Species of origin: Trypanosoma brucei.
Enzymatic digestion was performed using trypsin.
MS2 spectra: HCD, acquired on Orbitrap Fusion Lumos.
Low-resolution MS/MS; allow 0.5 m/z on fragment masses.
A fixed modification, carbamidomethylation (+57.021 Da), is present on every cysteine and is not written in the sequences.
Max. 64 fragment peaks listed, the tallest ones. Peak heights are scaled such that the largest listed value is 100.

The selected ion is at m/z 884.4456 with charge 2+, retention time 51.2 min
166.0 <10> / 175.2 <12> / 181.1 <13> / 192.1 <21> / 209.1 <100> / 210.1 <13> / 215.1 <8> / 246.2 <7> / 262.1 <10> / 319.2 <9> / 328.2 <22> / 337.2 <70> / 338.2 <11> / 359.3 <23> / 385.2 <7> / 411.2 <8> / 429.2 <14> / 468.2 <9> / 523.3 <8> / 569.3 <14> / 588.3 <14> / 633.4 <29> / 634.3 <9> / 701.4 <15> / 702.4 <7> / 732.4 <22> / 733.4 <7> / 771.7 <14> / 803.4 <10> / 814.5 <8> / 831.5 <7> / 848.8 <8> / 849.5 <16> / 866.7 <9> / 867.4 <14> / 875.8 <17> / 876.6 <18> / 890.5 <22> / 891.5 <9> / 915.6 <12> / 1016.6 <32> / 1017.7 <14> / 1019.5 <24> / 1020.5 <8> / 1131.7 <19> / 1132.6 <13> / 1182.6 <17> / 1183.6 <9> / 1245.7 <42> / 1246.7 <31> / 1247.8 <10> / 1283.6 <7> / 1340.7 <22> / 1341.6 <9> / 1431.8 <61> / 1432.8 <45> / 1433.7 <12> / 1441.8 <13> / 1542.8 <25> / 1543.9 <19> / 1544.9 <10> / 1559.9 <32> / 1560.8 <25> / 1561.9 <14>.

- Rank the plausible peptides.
  1. AHQWNDTTLLNDIAR	99%

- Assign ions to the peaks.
  175.2 = y1, 181.1 = a2, 209.1 = b2, 246.2 = y2, 319.2 = b3-H2O, 337.2 = b3, 359.3 = y3, 523.3 = b4, 588.3 = y5, 701.4 = y6, 702.4 = y6 M+1, 814.5 = y7, 848.8 = y14++, 915.6 = y8, 1016.6 = y9, 1017.7 = y9 M+1, 1131.7 = y10, 1132.6 = y10 M+1, 1245.7 = y11, 1246.7 = y11 M+1, 1431.8 = y12, 1432.8 = y12 M+1, 1542.8 = y13-NH3, 1543.9 = y13-NH3 M+1, 1559.9 = y13, 1560.8 = y13 M+1

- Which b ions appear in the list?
  b2, b3 and b4.